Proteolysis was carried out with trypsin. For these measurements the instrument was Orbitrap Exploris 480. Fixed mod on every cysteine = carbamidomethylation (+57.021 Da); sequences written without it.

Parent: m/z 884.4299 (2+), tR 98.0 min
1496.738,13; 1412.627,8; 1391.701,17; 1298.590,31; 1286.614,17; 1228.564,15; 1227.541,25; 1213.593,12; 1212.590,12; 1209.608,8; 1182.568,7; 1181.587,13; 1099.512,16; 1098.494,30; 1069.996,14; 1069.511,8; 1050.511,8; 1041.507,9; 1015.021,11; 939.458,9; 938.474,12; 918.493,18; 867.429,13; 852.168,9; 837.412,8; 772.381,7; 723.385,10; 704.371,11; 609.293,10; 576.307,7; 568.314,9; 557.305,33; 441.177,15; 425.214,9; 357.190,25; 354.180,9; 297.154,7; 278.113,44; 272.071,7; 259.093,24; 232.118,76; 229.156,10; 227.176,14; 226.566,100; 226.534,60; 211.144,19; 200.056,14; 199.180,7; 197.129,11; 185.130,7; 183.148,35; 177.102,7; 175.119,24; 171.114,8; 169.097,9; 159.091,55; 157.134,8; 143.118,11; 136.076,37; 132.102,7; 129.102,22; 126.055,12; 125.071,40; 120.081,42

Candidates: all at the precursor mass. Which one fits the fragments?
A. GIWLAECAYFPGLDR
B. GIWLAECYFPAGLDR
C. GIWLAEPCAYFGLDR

The answer is GIWLAECAYFPGLDR, option A. Matched b and y ions per candidate: 10 for A, 7 for B and 6 for C.

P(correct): 0.99
Ion assignments:
159.09,Imm-W
120.08,Imm-F
136.08,Imm-Y
557.31,y5+
1298.59,y11+
1098.49,y9+
357.19,b3+
1227.54,y10+
175.12,y1+
867.43,y7+
938.47,y8+
704.37,y6+
143.12,a2+
425.21,y7-H2O++
171.11,b2+